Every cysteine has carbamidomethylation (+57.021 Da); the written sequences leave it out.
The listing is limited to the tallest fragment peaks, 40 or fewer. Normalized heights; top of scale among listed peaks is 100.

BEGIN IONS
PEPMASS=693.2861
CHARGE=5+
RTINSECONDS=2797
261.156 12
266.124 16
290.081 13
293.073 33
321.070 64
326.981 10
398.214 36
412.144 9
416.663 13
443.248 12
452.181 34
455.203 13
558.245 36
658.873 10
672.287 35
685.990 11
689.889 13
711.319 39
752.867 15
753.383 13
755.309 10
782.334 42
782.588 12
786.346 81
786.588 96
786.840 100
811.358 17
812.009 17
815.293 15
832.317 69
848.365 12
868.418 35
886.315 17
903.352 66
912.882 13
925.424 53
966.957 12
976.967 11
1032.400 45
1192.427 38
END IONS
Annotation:
- y2, 261.16
- y3, 398.21
- y4, 558.25
- y5, 672.29
- y6, 832.32
- y6^2, 416.66
- y7, 903.35
- y7^2, 452.18
- y8, 1032.40
- y9, 1192.43
- b2, 321.07
- y6-NH3, 815.29
- a2, 293.07
- int(HQ), 266.12
- int(CE), 290.08
- int(PGYH), 455.20
- int(PGYHQQ), 711.32
Peptide: CCPGYHQQPWRPGTVSSGNTCEACNCHNK
Match confidence: high, 90%
Next best: none
Modified residues: only the fixed ones
Theoretical neutral mass: 3461.3965 Da
Explained intensity: 48%
Cleavages seen: 9 of 28
Stretches of unproven order: P3-T20, N28-K29

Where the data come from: The sample material stems from Homo sapiens. Exosomes secreted by four epithelial ovarian cancer cell lines (OVCAR3, OVCAR433, OVCAR5, SKOV3) were profiled by shotgun proteomics to achieve deep coverage. The exosome proteomes were compared with public exosome data and the NCI 60 cell line proteome; each cell line was sampled at different passages with duplicate injections. Sample details: strain: SKOV3; material: exosomes from cell culture; health: epithelial ovarian cancer; method: Q Exactive LC-MS/MS. Proteolysis: trypsin. The method of fragmentation was HCD.